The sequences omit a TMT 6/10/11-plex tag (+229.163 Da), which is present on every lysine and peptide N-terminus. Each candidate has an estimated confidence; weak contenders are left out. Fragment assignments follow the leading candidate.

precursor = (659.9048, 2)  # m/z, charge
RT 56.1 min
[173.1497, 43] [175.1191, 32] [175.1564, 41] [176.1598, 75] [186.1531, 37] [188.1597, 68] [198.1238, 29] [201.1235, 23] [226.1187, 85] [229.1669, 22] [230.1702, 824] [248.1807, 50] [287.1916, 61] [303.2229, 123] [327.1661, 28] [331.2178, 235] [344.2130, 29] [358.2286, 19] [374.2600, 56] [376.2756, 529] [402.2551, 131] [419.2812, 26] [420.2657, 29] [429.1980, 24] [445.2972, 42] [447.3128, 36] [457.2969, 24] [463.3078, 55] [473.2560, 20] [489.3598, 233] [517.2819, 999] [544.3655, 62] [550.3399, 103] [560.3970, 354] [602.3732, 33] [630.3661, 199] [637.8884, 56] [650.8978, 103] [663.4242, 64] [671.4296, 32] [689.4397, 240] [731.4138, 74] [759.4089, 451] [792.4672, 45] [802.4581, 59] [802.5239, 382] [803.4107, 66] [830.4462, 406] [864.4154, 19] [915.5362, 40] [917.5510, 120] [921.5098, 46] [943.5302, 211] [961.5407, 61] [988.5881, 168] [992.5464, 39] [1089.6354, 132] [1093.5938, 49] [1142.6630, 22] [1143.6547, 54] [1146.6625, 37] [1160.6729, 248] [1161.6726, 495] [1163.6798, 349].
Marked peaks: {"376.28": "y1 +K", "489.36": "y2 +L", "560.40": "y3 +A", "689.44": "y4 +E", "802.52": "y5 +I", "917.55": "y6 +D", "988.59": "y7 +A", "331.22": "b1 +T", "402.26": "b2 +A", "517.28": "b3 +D", "630.37": "b4 +I", "759.41": "b5 +E", "830.45": "b6 +A", "943.53": "b7 +L", "671.43": "y4-H2O", "303.22": "a1", "374.26": "a2", "602.37": "a4", "731.41": "a5", "915.54": "a7", "650.90": "p-H2O(2+)", "429.20": "int ADIE", "230.17": "tag ion"}
Leading candidate: TADIEALK
Confidence: near certain, 99%
Modified residues: only the fixed ones | Elemental formula: C53[13C]8H105N11[15N]2O18 | Precursor mass error: +3.1 ppm | Intensity explained: 67% | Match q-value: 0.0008 | Species: Drosophila melanogaster | Measured neutral mass: 1317.795 Da | Stretches of unproven order: none

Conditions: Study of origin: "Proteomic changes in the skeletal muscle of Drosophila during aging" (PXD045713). The sample comes from Drosophila melanogaster. Experimental condition: run type: fraction series; strain: w1118; material: thorax (skeletal muscle), male; mixed conditions: age 1 week and 8 weeks; fraction: 14. Cleaved with trypsin. The peptide ions were fragmented by HCD; the mass spectrometer was Orbitrap Fusion.